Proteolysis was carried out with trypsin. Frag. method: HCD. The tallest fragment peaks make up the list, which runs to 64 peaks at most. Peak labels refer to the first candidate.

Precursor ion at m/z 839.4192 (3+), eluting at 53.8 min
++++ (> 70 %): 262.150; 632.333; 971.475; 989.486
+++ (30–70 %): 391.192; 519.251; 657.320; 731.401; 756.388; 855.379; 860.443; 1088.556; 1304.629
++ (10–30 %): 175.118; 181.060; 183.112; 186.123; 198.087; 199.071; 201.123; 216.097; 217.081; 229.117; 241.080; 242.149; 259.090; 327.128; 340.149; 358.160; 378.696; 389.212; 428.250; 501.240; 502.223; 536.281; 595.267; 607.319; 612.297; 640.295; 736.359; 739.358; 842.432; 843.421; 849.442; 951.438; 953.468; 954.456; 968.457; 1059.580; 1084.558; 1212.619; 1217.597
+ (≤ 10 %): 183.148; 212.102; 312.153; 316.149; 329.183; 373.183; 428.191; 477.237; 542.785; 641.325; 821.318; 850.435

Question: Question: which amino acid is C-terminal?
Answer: R = arginine.

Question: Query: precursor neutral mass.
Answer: 2515.236 Da, which is the difference m/z − 1.00728 multiplied by 3.

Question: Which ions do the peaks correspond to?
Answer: y1 = 175.118 | b1 = 186.123 | int(SQ-H2O) = 198.087 | int(SE-H2O) = 199.071 | int(EV-CO) = 201.123 | int(SQ) = 216.097 | int(SE) = 217.081 | int(EV) = 229.117 | int(EE-H2O) = 241.080 | int(QL) = 242.149 | int(EE) = 259.090 | y2 = 262.150 | int(SEV) = 316.149 | int(SQL) = 329.183 | int(EVE-H2O) = 340.149 | int(EVE) = 358.160 | y3-H2O = 373.183 | b6 2+ = 378.696 | y3 = 391.192 | b3 = 428.250 | b8-H2O 2+ = 477.237 | y4-H2O = 501.240 | y4-NH3 = 502.223 | y4 = 519.251 | b9 2+ = 542.785 | y5 = 632.333 | b5-NH3 = 640.295 | b11-H2O 2+ = 641.325 | b5 = 657.320 | y6 = 731.401 | b6-NH3 = 739.358 | b6 = 756.388 | y7-H2O = 842.432 | b7 = 843.421 | y7 = 860.443 | b8-H2O = 953.468 | b8-NH3 = 954.456 | b8 = 971.475 | y8 = 989.486 | b9 = 1084.558 | y9 = 1088.556 | b10 = 1212.619 | y10 = 1217.597 | y11 = 1304.629

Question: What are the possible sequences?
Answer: [Carbamidomethyl]-KLENDVSQLQSEVEEVIQESR, fairly confident, 90%